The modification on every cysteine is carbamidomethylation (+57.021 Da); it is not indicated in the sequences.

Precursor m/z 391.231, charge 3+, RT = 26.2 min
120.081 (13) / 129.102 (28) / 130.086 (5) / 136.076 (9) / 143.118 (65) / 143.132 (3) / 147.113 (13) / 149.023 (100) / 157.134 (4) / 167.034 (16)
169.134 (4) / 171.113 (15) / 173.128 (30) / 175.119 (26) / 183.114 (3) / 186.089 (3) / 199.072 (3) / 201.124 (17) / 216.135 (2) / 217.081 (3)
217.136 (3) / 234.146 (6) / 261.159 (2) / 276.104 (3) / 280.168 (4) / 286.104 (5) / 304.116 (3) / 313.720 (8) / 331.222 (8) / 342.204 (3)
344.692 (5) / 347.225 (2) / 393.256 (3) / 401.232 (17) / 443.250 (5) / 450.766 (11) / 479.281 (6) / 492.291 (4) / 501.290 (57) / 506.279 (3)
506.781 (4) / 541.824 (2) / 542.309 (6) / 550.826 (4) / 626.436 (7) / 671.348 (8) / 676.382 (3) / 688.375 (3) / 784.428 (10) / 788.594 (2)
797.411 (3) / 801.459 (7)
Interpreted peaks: a2 at 143.118 | b2 at 171.113 | internal VT-CO at 173.128 | y1 at 175.119 | internal VT-H2O at 183.114 | internal VT at 201.124 | y4(2+) at 280.168 | y2 at 331.222 | internal VIE at 342.204 | y5(2+) at 344.692 | y6(2+) at 401.232 | internal TVIE at 443.250 | y7(2+) at 450.766 | y8-H2O(2+) at 492.291 | y8(2+) at 501.290 | y9-H2O(2+) at 541.824 | y4-NH3 at 542.309 | y9(2+) at 550.826 | y5-NH3 at 671.348 | y5 at 688.375 | y6-NH3 at 784.428 | y6 at 801.459
Best candidate: AVTVIEVERR
Match confidence: 0.99
PTMs: none
Chemical formula: C50H90N16O16
Share of listed intensity explained: 53%
Bond coverage: 8 of 9
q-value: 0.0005
Residues whose order the peaks leave open: V7-E8

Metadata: Enzymatic digestion was performed using trypsin. The peptides were measured on Q Exactive HF.